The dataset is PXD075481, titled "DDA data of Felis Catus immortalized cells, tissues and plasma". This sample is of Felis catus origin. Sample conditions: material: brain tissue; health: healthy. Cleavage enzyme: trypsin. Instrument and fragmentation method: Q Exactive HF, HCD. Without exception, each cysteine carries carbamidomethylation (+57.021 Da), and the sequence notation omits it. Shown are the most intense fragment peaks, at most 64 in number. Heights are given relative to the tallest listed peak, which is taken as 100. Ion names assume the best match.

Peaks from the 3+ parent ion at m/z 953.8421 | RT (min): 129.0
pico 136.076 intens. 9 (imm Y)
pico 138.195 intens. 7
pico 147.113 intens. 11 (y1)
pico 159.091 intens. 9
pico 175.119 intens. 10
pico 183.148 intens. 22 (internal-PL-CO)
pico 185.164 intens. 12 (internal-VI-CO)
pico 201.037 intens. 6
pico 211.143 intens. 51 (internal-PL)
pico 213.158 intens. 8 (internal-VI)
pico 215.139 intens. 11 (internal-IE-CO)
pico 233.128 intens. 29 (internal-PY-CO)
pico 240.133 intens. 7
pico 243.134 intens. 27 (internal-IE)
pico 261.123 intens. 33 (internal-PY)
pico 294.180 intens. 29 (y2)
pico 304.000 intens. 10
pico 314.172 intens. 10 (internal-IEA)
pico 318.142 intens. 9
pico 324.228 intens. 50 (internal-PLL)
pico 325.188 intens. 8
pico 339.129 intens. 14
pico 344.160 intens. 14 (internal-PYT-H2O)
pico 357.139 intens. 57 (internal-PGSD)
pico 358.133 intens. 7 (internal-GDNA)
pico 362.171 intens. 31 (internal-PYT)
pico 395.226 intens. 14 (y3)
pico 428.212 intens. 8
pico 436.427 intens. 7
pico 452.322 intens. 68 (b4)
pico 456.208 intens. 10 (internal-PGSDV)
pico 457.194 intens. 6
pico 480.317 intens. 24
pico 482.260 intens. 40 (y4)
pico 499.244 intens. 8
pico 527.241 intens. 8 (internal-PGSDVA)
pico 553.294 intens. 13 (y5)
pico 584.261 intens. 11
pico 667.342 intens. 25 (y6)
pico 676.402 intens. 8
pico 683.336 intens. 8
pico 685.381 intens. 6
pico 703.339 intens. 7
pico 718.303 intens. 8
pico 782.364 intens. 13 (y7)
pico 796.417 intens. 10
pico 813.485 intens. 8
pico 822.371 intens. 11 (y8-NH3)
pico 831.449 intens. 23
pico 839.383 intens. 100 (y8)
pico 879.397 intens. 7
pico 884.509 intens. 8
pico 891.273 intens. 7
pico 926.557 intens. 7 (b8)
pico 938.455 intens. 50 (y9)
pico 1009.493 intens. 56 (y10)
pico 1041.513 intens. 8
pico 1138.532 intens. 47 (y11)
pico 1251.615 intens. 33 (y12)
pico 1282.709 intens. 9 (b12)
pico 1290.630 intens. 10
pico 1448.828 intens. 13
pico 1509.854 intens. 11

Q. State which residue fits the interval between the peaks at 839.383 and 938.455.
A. For a gap of 99.072, the match is valine (V), with residue mass 99.068.

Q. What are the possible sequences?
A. IKPLLPYTPGSDVAGVIEAVGDNASTFK
Est. probability: 99%

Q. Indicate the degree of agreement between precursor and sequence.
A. Theoretical m/z = 953.8428, thus error = -0.7 ppm.

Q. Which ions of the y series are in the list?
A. y1, y2, y3, y4, y5, y6, y7, y8, y9, y10, y11 and y12.

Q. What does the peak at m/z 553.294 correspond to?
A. Peak m/z 553.294 -> y5: the last 5 residues (ASTFK), charge 1+.

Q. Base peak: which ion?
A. Peak at m/z 839.383, assigned y8: the last 8 residues (GDNASTFK), charge 1+.